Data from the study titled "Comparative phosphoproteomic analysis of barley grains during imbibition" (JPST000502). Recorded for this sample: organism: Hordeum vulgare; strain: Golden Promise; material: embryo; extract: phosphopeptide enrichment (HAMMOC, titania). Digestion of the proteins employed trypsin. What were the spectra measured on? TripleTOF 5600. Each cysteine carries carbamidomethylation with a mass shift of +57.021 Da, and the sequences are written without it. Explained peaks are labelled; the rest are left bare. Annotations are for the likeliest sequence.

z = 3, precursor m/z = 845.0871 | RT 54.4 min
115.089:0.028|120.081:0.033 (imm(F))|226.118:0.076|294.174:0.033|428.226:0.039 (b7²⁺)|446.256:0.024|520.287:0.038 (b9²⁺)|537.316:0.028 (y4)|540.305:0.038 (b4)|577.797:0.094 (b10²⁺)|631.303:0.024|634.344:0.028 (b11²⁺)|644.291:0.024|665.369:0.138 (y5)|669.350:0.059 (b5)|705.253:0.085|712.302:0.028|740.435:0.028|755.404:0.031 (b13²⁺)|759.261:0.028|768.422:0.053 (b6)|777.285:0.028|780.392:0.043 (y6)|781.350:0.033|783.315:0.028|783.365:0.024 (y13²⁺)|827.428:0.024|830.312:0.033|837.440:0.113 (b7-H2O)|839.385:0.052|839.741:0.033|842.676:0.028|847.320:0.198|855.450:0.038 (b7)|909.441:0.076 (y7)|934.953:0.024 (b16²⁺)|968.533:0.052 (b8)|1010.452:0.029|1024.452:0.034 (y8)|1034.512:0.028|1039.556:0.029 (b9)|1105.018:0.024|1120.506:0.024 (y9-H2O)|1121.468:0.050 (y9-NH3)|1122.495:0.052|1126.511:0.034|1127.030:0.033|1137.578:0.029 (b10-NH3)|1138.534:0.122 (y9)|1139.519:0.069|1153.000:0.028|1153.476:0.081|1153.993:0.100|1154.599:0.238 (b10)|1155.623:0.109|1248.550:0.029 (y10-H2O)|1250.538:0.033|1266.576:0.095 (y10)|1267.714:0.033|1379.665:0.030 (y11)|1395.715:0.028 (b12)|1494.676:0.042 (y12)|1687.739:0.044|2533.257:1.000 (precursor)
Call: HRVFEVSLADLQNDEDQAYRK [0.99]
Theoretical neutral mass: 2532.2357 Da; Precursor error: +1.5 ppm; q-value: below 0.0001; Order not shown by the fragments: H1-F4, A18-K21